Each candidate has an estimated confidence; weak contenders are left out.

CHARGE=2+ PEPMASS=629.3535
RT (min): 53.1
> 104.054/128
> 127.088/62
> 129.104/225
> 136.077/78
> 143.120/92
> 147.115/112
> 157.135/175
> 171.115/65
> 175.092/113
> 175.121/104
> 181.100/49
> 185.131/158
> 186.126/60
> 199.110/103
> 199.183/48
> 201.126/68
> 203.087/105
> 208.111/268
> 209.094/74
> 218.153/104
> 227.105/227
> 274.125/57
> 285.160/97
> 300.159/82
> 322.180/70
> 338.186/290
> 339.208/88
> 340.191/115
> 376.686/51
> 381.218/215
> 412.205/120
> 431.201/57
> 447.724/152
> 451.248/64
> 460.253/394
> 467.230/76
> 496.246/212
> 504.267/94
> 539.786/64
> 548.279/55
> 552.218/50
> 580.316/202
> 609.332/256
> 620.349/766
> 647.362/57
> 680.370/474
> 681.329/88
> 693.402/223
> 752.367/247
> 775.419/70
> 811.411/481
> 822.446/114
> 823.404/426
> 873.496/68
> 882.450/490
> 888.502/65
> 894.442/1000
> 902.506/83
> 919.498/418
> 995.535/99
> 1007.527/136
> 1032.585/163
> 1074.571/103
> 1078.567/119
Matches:
- QPLPEILEYR (prob. 0.99)
PTMs: none
Molecular formula: C58H92N14O17
Mass error: +12.7 ppm
Residues whose order the peaks leave open: Q1-P2
Matched peaks: [(175.12, "y1+"), (338.19, "y2+"), (467.23, "y3+"), (580.32, "y4+"), (693.40, "y5+"), (822.45, "y6+"), (919.50, "y7+"), (460.25, "y7++"), (1032.59, "y8+"), (339.21, "b3+"), (451.25, "y7-H2O++"), (208.11, "b2-H2O+"), (209.09, "b2-NH3+"), (322.18, "b3-NH3+"), (548.28, "b5-NH3+"), (902.51, "b8-H2O+"), (620.35, "precursor-H2O++"), (340.19, "int. LPE"), (136.08, "imm. Y")]
Another precursor seems to contribute: KPNPEDAAALAMAIDYAK [z=3] - y1+ 147.12, y2+ 218.15, y3+ 381.22, y4+ 496.25, y5+ 609.33, y6+ 680.37, b6+ 681.33, b7+ 752.37, y7+ 811.41, b8+ 823.40, y8+ 882.45, b9+ 894.44, y9+ 995.54, b10+ 1007.53, b11+ 1078.57

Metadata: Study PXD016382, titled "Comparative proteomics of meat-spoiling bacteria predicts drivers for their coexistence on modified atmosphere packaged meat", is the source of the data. Recorded for this sample: material: bacterial cells; medium: meat simulation medium; time: exponential growth phase. Protein cleavage by trypsin. Acquisition details: instrument Q Exactive HF-X, fragmentation HCD.